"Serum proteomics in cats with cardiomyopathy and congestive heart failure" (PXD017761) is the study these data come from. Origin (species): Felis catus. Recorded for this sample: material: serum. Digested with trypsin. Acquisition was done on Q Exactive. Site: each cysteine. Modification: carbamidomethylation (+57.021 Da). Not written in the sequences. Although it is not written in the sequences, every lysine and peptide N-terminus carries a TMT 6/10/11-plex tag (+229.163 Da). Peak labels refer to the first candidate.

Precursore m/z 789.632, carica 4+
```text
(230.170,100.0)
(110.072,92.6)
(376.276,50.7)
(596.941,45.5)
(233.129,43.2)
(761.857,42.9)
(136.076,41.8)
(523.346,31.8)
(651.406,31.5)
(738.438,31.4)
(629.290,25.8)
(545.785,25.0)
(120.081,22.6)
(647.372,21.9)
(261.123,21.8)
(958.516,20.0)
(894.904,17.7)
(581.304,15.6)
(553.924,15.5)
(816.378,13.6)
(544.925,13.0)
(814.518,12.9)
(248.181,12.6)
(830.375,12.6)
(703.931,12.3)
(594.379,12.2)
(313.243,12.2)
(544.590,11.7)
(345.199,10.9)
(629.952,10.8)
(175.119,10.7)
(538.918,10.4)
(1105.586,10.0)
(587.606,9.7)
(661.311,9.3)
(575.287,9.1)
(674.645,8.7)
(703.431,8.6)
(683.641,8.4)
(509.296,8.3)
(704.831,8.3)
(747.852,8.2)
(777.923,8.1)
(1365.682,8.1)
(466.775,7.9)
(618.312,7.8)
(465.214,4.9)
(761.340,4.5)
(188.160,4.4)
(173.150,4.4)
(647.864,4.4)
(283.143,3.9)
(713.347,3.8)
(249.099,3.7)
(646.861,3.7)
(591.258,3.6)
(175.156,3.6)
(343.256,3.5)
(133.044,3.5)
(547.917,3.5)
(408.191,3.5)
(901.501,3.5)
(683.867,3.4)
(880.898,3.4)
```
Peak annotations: immonium H 110.072 | immonium F 120.081 | immonium C(cam) 133.044 | immonium Y 136.076 | whole tag 230.170 | b1 345.199 | y1 376.276 | internal-PYF 408.191 | internal-PYFG 465.214 | b4^2+ 466.775 | y2 523.346 | b3 575.287 | y3 594.379 | b12^3+ 629.952 | y4 651.406 | y5 738.438 | y6 901.501 | y7 958.516 | y8 1105.586 | y10 1365.682
ID: DTEKCACSNHEPYFGYSGAFK
Conf.: 90%
Monoisotopic mass: 3154.5097 Da
Explained intensity: 49%
Cleavages seen: 13 of 20
From protein: Serotransferrin (TF, A0ABI7XZV6)
Protein positions: 197-217
Protein's organism: Felis catus
Neutral mass: 3154.499 Da
Residues the ladder does not order: T2-E3, C5-E11